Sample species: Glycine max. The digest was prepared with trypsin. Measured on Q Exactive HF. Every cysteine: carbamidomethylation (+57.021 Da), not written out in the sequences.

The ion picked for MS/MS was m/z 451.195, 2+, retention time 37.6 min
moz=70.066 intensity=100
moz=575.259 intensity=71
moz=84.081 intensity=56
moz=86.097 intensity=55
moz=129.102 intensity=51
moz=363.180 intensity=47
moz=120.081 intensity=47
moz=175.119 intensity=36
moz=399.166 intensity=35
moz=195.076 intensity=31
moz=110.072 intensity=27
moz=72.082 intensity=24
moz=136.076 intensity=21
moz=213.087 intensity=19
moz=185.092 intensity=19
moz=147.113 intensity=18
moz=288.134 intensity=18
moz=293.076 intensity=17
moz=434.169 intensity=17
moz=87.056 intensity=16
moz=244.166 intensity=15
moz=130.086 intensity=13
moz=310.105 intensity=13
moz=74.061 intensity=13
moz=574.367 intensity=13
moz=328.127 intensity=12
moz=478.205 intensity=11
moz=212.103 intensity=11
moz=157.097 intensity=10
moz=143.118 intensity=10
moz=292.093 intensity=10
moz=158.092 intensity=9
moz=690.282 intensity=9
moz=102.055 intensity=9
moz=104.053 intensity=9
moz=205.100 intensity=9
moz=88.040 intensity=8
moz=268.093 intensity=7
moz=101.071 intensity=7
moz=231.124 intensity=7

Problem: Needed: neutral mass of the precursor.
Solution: 900.375 Da, obtained as 2 × (m/z − 1.00728).

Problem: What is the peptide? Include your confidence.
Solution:
- NPDPDGMR: confident, 99%

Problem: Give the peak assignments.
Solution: 70.066 (imm. P), 87.056 (a1+), 88.040 (imm. D), 104.053 (imm. M), 158.092 (y1-NH3+), 175.119 (y1+), 185.092 (PD-CO internal), 195.076 (b2-NH3+), 212.103 (b2+), 213.087 (PD internal), 288.134 (y5++), 310.105 (b3-NH3+), 363.180 (y3+), 478.205 (y4+), 575.259 (y5+), 690.282 (y6+)